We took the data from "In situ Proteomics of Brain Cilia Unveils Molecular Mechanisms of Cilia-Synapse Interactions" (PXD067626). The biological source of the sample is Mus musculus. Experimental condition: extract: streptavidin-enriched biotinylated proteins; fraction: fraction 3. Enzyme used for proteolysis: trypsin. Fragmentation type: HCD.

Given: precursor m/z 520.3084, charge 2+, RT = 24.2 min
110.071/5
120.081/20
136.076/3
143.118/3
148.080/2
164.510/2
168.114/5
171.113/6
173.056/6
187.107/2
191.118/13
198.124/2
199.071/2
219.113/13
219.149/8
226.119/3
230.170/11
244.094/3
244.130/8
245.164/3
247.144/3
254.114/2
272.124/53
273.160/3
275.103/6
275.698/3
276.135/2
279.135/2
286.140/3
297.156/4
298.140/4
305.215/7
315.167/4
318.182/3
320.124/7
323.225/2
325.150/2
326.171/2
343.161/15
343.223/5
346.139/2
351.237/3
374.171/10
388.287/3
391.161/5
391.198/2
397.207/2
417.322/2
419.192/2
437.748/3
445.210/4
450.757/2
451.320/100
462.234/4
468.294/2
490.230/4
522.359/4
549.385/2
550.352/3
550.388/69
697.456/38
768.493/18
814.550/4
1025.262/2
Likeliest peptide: GDVAFVK(+304.21) [0.95]
Modified residues: a TMTpro tag on K7
Formula: C42[13C]7H79N9[15N]2O13
Monoisotopic mass: 1038.6034 Da
Precursor mass error: -1.1 ppm
Matched intensity: 74%
Precursor neutral mass: 1038.602 Da
Peak labels:
* 451.320 = y1+
* 550.388 = y2+
* 272.124 = b3+
* 697.456 = y3+
* 120.081 = imm(F)
* 768.493 = y4+
* 343.161 = b4+
* 191.118 = internal AF-CO
* 219.113 = internal AF
* 219.149 = internal FV-CO
* 244.130 = a3+
* 305.215 = cleaved tag
* 171.113 = internal VA
* 173.056 = b2+
* 315.167 = a4+
* 462.234 = a5+
* 490.230 = b5+
* 318.182 = internal VAF
* 247.144 = internal FV
* 143.118 = internal VA-CO
* 286.140 = internal DVA
* 325.150 = b4-H2O+
* 254.114 = b3-H2O+